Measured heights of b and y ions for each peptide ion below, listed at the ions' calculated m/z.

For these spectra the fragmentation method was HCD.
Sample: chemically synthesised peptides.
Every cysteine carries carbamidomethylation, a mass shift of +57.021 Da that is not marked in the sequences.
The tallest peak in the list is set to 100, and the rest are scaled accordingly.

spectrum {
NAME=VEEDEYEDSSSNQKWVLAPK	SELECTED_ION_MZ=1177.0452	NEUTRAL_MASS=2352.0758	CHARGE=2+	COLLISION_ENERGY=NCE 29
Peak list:
(1588.797, 15) y14, (1459.754, 17) y13, (1344.727, 22) y12, (1170.663, 9) y10, (1127.511, 9) y19 2+, (1062.990, 21) y18 2+, (998.468, 7) y17 2+, (940.955, 14) y16 2+
(876.434, 10) y15 2+, (713.434, 14) y6, (602.230, 12) b5, (527.355, 12) y5, (473.188, 11) b4, (428.287, 25) y4, (315.203, 51) y3, (244.166, 100) y2
(229.118, 15) b2, (147.113, 4) y1
}

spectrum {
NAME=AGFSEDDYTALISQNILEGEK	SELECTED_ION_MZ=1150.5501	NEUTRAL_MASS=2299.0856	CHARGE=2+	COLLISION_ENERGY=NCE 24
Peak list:
(1967.923, 1) b18, (1937.934, 1) y17, (1838.881, 1) b17, (1808.891, 4) y16, (1725.797, 2) b16, (1693.864, 4) y15, (1612.713, 1) b15, (1578.837, 6) y14
(1498.670, 1) b14, (1415.774, 23) y13, (1370.611, 2) b13, (1314.726, 24) y12, (1283.579, 18) b12, (1243.689, 32) y11, (1170.495, 22) b11, (1130.605, 48) y10
(1115.031, 1) y20 2+, (1086.521, 1) y19 2+, (1057.411, 14) b10, (1017.521, 100) y9, (1012.987, 1) y18 2+, (986.374, 9) b9, (969.471, 1) y17 2+, (930.489, 10) y8
(885.326, 11) b8, (802.430, 14) y7, (722.263, 10) b7, (688.388, 4) y6, (607.236, 6) b6, (575.304, 18) y5, (492.209, 3) b5, (462.219, 15) y4
(363.166, 3) b4, (333.177, 18) y3, (276.155, 1) y2, (276.134, 2) b3, (147.113, 4) y1
}

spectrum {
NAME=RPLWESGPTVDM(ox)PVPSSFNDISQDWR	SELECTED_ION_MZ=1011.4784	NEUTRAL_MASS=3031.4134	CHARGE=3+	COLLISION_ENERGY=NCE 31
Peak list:
(1647.776, 10) y14, (1581.773, 12) b14, (1451.655, 100) y12, (1385.652, 33) b12, (1354.602, 11) y11, (1267.570, 10) y10, (1238.616, 49) b11, (1180.538, 7) y9
(1123.589, 15) b10, (1033.470, 11) y8, (1024.521, 15) b9, (919.427, 8) y7, (826.421, 13) b7, (804.400, 18) y6, (791.390, 4) b14 2+, (769.399, 10) b6
(741.856, 6) b13 2+, (726.331, 39) y12 2+, (693.330, 24) b12 2+, (691.316, 23) y5, (682.367, 15) b5, (619.812, 58) b11 2+, (604.284, 6) y4, (562.298, 5) b10 2+
(512.764, 9) b9 2+, (476.225, 5) y3, (367.245, 14) b3, (361.198, 60) y2, (254.161, 9) b2, (175.119, 17) y1
}

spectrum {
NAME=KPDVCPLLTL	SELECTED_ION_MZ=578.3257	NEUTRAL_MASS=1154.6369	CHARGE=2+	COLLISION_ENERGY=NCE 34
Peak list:
(1024.550, 11) b9, (923.502, 71) b8, (810.418, 100) b7, (716.401, 1) y6, (697.334, 7) b6, (600.281, 89) b5, (556.370, 3) y5, (512.778, 11) b9 2+
(462.255, 2) b8 2+, (440.250, 13) b4, (405.713, 6) b7 2+, (349.171, 15) b6 2+, (346.234, 2) y3, (341.182, 4) b3, (300.644, 13) b5 2+, (233.150, 96) y2
(226.155, 5) b2, (132.102, 23) y1
}

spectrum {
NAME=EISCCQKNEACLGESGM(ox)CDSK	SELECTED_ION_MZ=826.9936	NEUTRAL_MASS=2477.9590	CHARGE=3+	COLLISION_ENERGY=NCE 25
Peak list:
(1493.618, 6) b12, (1380.534, 5) b11, (1330.507, 4) y12, (1259.470, 11) y11, (1220.503, 15) b10, (1149.466, 9) b9, (1099.439, 23) y10, (1075.407, 13) y18 2+
(995.392, 8) y17 2+, (986.355, 100) y9, (929.334, 20) y8, (915.377, 6) y16 2+, (851.347, 6) y15 2+, (800.291, 44) y7, (775.823, 7) b13 2+, (747.313, 5) b12 2+
(713.259, 25) y6, (690.771, 19) b11 2+, (656.238, 6) y5, (650.227, 5) b5, (630.239, 10) y11 2+, (610.755, 19) b10 2+, (575.237, 18) b9 2+, (550.223, 7) y10 2+
(509.202, 9) y4, (493.681, 4) y9 2+, (490.197, 7) b4, (349.172, 5) y3, (330.166, 18) b3, (234.145, 13) y2, (147.113, 5) y1
}

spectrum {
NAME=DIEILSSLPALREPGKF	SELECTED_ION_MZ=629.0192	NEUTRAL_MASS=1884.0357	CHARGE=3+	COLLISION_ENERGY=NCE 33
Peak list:
(1301.721, 5) y12, (1214.689, 5) y11, (1127.657, 4) y10, (1014.573, 100) y9, (917.520, 9) y8, (846.483, 7) y7, (828.970, 14) y15 2+, (764.448, 13) y14 2+
(733.399, 8) y6, (707.906, 40) y13 2+, (651.364, 41) y12 2+, (607.848, 13) y11 2+, (584.329, 4) b5, (577.298, 1) y5, (564.332, 14) y10 2+, (507.790, 92) y9 2+
(471.245, 22) b4, (448.255, 16) y4, (358.161, 97) b3, (351.203, 4) y3, (294.181, 9) y2, (229.118, 71) b2, (166.086, 27) y1
}

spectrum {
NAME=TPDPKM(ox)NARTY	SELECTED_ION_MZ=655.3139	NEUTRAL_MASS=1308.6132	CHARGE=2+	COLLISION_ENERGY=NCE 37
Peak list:
(1111.520, 7) y9, (996.493, 38) y8, (899.440, 12) y7, (771.345, 36) y6, (624.310, 30) y5, (604.790, 8) y10 2+, (564.777, 1) b10 2+, (556.264, 3) y9 2+
(539.282, 2) b5, (514.253, 2) b9 2+, (510.267, 9) y4, (498.750, 100) y8 2+, (450.224, 20) y7 2+, (439.230, 6) y3, (314.135, 37) b3, (283.129, 5) y2
(199.108, 22) b2, (182.081, 3) y1
}

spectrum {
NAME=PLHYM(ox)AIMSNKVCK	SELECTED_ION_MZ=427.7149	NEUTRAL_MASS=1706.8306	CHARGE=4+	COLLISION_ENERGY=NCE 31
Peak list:
(1050.543, 5) y9, (973.463, 5) b8, (866.422, 39) y7, (842.423, 24) b7, (749.354, 4) y12 2+, (735.382, 52) y6, (729.339, 62) b6, (701.354, 7) b12 2+
(680.825, 4) y11 2+, (658.302, 18) b5, (648.350, 17) y5, (599.293, 8) y10 2+, (537.600, 10) y13 3+, (534.307, 28) y4, (525.775, 17) y9 2+, (511.266, 27) b4
(499.905, 8) y12 3+, (490.257, 14) y8 2+, (487.235, 4) b8 2+, (433.715, 45) y7 2+, (421.715, 14) b7 2+, (406.212, 84) y3, (368.195, 20) y6 2+, (365.173, 33) b6 2+
(348.203, 63) b3, (329.655, 46) b5 2+, (324.679, 8) y5 2+, (307.143, 74) y2, (267.657, 6) y4 2+, (256.137, 15) b4 2+, (211.144, 8) b2, (174.605, 8) b3 2+
(147.113, 78) y1, (136.075, 100) immonium Y
}

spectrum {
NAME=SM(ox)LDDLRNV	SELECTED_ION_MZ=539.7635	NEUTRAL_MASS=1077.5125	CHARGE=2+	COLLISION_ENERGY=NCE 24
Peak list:
(961.441, 3) b8, (847.398, 7) b7, (844.452, 100) y7, (731.368, 46) y6, (691.297, 2) b6, (616.341, 14) y5, (578.213, 4) b5, (501.314, 16) y4
(496.247, 7) y8 2+, (481.224, 14) b8 2+, (463.186, 4) b4, (388.230, 10) y3, (348.159, 16) b3, (235.075, 52) b2, (232.129, 5) y2, (118.086, 4) y1
}

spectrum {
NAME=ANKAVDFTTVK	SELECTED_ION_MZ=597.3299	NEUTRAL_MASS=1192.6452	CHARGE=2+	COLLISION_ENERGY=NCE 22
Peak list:
(1047.547, 6) b10, (1008.572, 11) y9, (948.479, 3) b9, (880.477, 74) y8, (847.431, 2) b8, (809.440, 46) y7, (746.383, 3) b7, (710.372, 32) y6
(599.315, 30) b6, (595.345, 40) y5, (561.811, 31) y10 2+, (524.277, 1) b10 2+, (504.790, 100) y9 2+, (484.288, 23) b5, (474.743, 1) b9 2+, (448.277, 6) y4
(424.219, 1) b8 2+, (385.219, 40) b4, (347.229, 6) y3, (314.182, 28) b3, (246.181, 7) y2, (186.087, 16) b2, (147.113, 16) y1
}

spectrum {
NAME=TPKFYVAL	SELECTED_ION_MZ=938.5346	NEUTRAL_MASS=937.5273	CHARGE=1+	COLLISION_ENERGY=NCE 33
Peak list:
(807.440, 49) b7, (736.403, 81) b6, (637.334, 74) b5, (474.271, 100) b4, (327.203, 79) b3, (199.108, 29) b2
}